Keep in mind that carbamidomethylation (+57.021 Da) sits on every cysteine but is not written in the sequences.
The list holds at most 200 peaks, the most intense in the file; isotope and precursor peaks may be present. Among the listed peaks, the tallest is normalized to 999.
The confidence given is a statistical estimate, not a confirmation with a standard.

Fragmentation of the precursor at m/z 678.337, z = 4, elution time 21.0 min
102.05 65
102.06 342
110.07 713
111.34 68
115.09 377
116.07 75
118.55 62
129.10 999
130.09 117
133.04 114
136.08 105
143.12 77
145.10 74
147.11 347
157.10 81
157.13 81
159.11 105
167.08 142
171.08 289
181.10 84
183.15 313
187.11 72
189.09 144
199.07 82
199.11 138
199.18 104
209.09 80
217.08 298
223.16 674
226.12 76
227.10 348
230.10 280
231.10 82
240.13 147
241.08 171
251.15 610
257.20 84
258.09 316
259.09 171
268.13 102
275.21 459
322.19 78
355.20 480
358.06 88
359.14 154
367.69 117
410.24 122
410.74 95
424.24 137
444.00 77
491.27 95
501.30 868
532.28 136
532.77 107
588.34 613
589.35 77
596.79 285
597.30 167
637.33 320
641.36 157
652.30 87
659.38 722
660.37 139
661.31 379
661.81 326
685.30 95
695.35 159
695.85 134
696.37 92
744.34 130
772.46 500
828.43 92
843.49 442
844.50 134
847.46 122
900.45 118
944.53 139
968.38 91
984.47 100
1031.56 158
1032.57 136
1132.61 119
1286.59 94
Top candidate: HIKEEPLSEEEPCTSTAIASPEKK
P(correct): 99%
Modifications: only the fixed ones
Elemental formula: C115H188N30O43S
Calculated mass: 2709.3167 Da
Intensity explained: 76%
Bond coverage: 17 of 23
Protein match: Nucleolar protein 58 (NOP58, Q9Y2X3)
Organism: Homo sapiens
Observed mass: 2709.319 Da
Annotated peaks:
m/z 102.06: imm. E
m/z 110.07: imm. H
m/z 129.10: y1-H2O
m/z 130.09: y1-NH3
m/z 133.04: imm. C(cam)
m/z 147.11: y1
m/z 171.08: internal-TS-H2O
m/z 189.09: internal-TS
m/z 199.07: internal-SE-H2O
m/z 199.11: internal-EP-CO
m/z 209.09: internal-EP-H2O
m/z 217.08: internal-SE
m/z 223.16: a2
m/z 227.10: internal-EP
m/z 230.10: internal-PC-CO
m/z 231.10: internal-EE-CO
m/z 241.08: internal-EE-H2O
m/z 251.15: b2
m/z 257.20: y2-H2O
m/z 258.09: internal-PC
m/z 259.09: internal-EE
m/z 275.21: y2
m/z 355.20: internal-PEK
m/z 359.14: internal-PCT
m/z 367.69: b6^2+
m/z 424.24: b7^2+
m/z 501.30: y4
m/z 532.28: b9^2+
m/z 588.34: y5
m/z 596.79: b10^2+
m/z 637.33: b5
m/z 641.36: y6-H2O
m/z 652.30: b11-H2O^2+
m/z 659.38: y6
m/z 661.31: b11^2+
m/z 661.81: b11^2+ iso1
m/z 685.30: internal-PLSEEE
m/z 695.35: y13^2+
m/z 695.85: y13^2+ iso1
m/z 772.46: y7
m/z 843.49: y8
m/z 847.46: b7
m/z 944.53: y9
m/z 1031.56: y10
m/z 1132.61: y11

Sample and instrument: Sample organism: Homo sapiens. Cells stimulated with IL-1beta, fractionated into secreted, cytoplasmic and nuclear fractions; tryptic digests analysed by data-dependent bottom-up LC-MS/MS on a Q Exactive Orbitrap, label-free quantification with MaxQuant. Experimental condition: strain: HUVEC (primary human umbilical vein endothelial cells); material: endothelial cells; treatment: interleukin 1-beta; extract: nuclear protein fraction; method: label-free DDA, Q Exactive. For digestion, trypsin was used. Fragmentation = HCD.